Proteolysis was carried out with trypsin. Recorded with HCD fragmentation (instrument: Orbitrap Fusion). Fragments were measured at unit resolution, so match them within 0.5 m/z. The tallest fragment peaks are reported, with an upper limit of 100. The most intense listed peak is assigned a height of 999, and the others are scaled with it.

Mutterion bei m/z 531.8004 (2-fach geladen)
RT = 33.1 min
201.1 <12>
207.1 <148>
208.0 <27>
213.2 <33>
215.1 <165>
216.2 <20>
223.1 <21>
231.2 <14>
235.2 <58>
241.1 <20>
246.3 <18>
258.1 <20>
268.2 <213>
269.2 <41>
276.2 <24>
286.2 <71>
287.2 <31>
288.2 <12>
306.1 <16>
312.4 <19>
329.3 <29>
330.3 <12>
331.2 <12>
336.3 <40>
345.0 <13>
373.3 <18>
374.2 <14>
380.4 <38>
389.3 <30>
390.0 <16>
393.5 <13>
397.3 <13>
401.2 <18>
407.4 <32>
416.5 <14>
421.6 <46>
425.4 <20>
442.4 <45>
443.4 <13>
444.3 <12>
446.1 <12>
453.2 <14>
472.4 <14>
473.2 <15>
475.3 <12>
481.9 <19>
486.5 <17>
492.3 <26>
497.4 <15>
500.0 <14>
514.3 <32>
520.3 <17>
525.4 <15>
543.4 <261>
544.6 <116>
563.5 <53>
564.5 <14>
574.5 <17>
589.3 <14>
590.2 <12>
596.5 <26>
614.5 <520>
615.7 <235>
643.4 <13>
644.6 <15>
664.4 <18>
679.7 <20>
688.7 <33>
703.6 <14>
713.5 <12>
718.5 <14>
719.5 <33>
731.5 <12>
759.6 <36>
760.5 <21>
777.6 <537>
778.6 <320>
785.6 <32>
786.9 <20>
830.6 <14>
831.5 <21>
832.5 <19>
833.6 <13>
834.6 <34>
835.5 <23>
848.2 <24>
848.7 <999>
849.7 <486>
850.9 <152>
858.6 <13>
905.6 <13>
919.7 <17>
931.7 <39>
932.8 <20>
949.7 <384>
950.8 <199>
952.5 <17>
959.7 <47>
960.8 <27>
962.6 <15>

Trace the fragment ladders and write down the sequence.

At charge 2+, a precursor m/z of 531.8004 gives a neutral mass of 1061.586 Da.

y ladder (C-terminus first), start = water + proton (19.018):
y? 442.4: +423.4 = a gap, not read here
y? 543.4: +101.0 = T
y? 614.5: +71.1 = A
y? 777.6: +163.1 = Y
y? 848.7: +71.1 = A
y? 949.7: +101.0 = T
End of the y ladder to MH+: 112.9 = L/I

Reading, N- to C-terminus: LTAYAT<423.4> (unresolved stretches are given as masses). Leu and Ile weigh the same, so both are written L.

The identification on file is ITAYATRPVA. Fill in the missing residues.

423.4: RPVA, 423.259 by calculation
Peptide mass: 1061.587 Da (calculated).

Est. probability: 99%
Peaks accounted for: y4 = 442.4; y5 = 543.4; y6 = 614.5; y7 = 777.6; y8 = 848.7; y9 = 949.7; b2 = 215.1; y6-H2O = 596.5; y8-NH3 = 831.5; y9-H2O = 931.7; b3-H2O or y3-H2O = 268.2; y4 M+1 = 443.4; y5 M+1 = 544.6; y6 M+1 = 615.7; y7 M+1 = 778.6; y8 M+1 = 849.7; y9-H2O M+1 = 932.8; y9 M+1 = 950.8